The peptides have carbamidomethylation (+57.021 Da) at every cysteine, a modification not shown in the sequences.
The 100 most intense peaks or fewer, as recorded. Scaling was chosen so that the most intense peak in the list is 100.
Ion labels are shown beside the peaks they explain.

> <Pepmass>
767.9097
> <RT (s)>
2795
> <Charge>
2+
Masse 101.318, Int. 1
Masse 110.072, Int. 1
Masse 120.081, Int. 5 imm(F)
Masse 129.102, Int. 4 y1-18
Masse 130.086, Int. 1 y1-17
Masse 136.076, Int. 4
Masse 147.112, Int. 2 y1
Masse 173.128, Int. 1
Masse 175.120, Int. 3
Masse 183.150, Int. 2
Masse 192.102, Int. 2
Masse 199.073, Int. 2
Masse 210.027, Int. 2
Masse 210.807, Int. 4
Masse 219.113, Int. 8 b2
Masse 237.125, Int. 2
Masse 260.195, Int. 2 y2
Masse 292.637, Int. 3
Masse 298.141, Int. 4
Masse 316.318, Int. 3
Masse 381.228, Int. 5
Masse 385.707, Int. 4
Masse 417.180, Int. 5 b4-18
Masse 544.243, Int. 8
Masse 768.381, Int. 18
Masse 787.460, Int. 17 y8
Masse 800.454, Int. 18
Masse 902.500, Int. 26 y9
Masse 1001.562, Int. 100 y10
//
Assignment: FAESVVDGTAQAVLK [fairly confident, 90%]
Chemical formula: C68H111N17O23
Monoisotopic mass: 1533.8039 Da
Matched intensity: 66%
Bonds covered: 6 of 14
From protein: Protein disulfide-isomerase (PDI, O48949)
Precursor neutral mass: 1533.805 Da
Residues the ladder does not order: F1-A2, E3-V5, G8-V13

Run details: The material is from Chlamydomonas reinhardtii. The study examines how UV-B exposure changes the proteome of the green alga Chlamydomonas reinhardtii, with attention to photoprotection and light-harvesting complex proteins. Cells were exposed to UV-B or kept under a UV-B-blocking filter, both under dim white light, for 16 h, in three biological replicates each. Recorded for this sample: material: cells, membrane-enriched pellet; treatment: UV-B; time: 16 h; medium: High Salt Medium. Proteins were digested with trypsin. Measurements were performed with Q Exactive HF as the instrument.